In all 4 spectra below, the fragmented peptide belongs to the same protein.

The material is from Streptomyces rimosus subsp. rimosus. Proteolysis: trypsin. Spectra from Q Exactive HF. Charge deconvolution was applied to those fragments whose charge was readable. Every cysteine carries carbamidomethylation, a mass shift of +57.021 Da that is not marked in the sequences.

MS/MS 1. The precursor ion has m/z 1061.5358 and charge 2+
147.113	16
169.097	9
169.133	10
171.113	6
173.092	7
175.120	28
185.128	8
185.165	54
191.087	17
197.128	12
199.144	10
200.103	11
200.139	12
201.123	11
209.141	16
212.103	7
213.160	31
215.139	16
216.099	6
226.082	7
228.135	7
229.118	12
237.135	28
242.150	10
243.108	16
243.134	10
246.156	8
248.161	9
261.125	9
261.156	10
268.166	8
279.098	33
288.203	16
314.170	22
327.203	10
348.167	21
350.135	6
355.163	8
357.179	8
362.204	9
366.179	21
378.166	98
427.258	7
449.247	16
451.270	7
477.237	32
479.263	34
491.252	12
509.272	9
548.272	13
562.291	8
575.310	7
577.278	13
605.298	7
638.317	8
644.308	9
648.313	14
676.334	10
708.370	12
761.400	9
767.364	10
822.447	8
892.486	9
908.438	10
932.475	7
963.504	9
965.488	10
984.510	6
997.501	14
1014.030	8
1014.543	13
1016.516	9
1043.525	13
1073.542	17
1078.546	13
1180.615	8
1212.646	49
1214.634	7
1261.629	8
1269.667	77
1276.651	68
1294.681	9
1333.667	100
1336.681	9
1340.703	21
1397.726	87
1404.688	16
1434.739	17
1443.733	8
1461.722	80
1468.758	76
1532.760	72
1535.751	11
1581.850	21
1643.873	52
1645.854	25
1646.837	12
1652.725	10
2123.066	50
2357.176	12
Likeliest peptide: YDVVIAGAGPTGLM[Oxidation]LACELR
Match probability: 0.99
Annotation:
y1	175.120
internal-AGA	200.103
internal-IAG	242.150
b2	279.098
y2	288.203
internal-DVV	314.170
b3	378.166
internal-DVVI	427.258
b4	477.237
y4	577.278
y5	648.313
y6	761.400
y7	908.438
y9-CH4SO	1014.543
y9	1078.546
y11-CH4SO	1212.646
b13	1214.634
y12-CH4SO	1269.667
y11	1276.651
y12	1333.667
y13-CH4SO	1340.703
y14-CH4SO	1397.726
y13	1404.688
y14-H2O	1443.733
y14	1461.722
y15-CH4SO	1468.758
y15	1532.760
y16-CH4SO	1581.850
y16	1645.854

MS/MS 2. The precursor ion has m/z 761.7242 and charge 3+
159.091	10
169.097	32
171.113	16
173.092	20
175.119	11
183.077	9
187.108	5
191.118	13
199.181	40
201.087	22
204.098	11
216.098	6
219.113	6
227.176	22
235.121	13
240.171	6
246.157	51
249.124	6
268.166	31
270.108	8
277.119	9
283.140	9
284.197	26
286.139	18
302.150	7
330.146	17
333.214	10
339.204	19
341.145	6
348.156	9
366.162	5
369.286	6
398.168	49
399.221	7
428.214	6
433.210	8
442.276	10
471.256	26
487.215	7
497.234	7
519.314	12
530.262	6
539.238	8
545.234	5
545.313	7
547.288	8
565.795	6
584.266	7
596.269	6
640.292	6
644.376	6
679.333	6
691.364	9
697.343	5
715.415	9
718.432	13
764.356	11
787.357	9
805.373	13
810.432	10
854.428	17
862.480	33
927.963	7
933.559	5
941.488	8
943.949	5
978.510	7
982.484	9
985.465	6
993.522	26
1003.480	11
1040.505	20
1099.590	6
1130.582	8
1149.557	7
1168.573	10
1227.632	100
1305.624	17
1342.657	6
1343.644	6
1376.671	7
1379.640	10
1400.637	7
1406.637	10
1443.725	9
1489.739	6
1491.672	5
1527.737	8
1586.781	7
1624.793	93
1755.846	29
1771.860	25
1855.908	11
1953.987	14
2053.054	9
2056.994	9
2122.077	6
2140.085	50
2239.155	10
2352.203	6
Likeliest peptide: LLGIDFPGQDPHMFAVIADAR
Match probability: 0.99
Annotation:
y1	175.119
a2	199.181
b2	227.176
y2	246.157
internal-PGQ	283.140
b3	284.197
internal-GID	286.139
internal-FPG	302.150
internal-QDP	341.145
internal-PHM	366.162
internal-PGQD	398.168
internal-GIDF	433.210
internal-HMFA	487.215
y10++	565.795
internal-PHMFA	584.266
y6	644.376
y7	715.415
y8	862.480
y17++	943.949
y9	993.522
y10	1130.582
y11	1227.632
y12	1342.657
y14	1527.737
y15	1624.793
y16	1771.860
y19	2056.994

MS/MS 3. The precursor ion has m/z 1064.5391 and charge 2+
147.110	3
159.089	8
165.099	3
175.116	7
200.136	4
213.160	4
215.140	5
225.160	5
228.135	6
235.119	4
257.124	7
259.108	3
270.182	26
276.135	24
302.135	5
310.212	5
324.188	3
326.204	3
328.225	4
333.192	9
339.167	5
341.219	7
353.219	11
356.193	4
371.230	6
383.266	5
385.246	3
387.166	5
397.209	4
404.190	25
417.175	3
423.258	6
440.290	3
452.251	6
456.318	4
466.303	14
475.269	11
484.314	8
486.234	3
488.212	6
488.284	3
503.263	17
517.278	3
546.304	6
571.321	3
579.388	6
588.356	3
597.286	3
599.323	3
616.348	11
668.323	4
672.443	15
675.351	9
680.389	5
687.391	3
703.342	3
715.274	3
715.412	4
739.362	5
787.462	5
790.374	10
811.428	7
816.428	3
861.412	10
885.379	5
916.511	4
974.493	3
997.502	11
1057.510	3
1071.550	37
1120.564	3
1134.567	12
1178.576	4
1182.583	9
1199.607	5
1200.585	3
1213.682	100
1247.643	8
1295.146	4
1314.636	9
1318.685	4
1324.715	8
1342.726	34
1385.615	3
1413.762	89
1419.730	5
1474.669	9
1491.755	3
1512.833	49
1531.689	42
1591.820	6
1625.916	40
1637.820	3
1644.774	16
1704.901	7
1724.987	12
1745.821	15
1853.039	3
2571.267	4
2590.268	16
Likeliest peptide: GVLLTLGCDQPLADEAAAWK
Match probability: 0.99
Annotation:
b3	270.182
internal-LLT-H2O	310.212
internal-LLT	328.225
y2	333.192
b4	383.266
internal-LTLG	385.246
internal-PLAD	397.209
a5	456.318
b5-H2O	466.303
y4	475.269
b5	484.314
y5	546.304
b6-H2O	579.388
internal-PLADEA	597.286
y6	675.351
y7	790.374
y8	861.412
y9	974.493
y10	1071.550
y11-NH3	1182.583
y11	1199.607
y12	1314.636
y13	1474.669
y14	1531.689
y15	1644.774
y16	1745.821

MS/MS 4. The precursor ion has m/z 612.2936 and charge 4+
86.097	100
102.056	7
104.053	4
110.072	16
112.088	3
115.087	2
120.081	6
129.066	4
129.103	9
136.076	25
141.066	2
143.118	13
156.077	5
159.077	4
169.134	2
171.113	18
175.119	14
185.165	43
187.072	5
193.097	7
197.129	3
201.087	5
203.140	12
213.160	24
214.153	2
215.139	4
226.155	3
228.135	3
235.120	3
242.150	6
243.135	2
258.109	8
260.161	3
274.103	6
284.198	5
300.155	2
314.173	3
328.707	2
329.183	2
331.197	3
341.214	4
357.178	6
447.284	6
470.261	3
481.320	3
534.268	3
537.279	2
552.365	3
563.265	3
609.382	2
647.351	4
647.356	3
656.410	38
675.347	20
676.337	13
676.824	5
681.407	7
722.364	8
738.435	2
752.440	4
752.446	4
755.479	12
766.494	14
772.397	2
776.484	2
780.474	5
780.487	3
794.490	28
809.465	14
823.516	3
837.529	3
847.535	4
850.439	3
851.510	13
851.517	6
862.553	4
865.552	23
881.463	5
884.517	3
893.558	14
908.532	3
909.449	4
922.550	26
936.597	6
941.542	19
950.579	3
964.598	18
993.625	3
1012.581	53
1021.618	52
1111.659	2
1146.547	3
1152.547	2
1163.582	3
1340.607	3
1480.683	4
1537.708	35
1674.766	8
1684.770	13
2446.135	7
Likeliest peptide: FREELPHGEGMGPMRPYGVMR
Match probability: 0.99
Annotation:
Imm-L/I	86.097
Imm-E	102.056
Imm-M	104.053
Imm-H	110.072
Imm-R-NH3	112.088
Imm-F	120.081
Imm-Y	136.076
y1	175.119
a5	647.351
b5	675.347
y6	722.364
b6	772.397
a7	881.463
b7	909.449
y10-NH3	1146.547
b10	1152.547
y10	1163.582
b12	1340.607
y13	1480.683
y14	1537.708
y15	1674.766

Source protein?
Pentachlorophenol 4-monooxygenase (pcpB4, A0ABY3YST9).

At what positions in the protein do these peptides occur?
YDVVIAGAGPTGLMLACELR (3-22), LLGIDFPGQDPHMFAVIADAR (164-184), FREELPHGEGMGPMRPYGVMR (185-205), GVLLTLGCDQPLADEAAAWK (426-445).

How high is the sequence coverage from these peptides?
16% coverage, from 82 of 503 residues.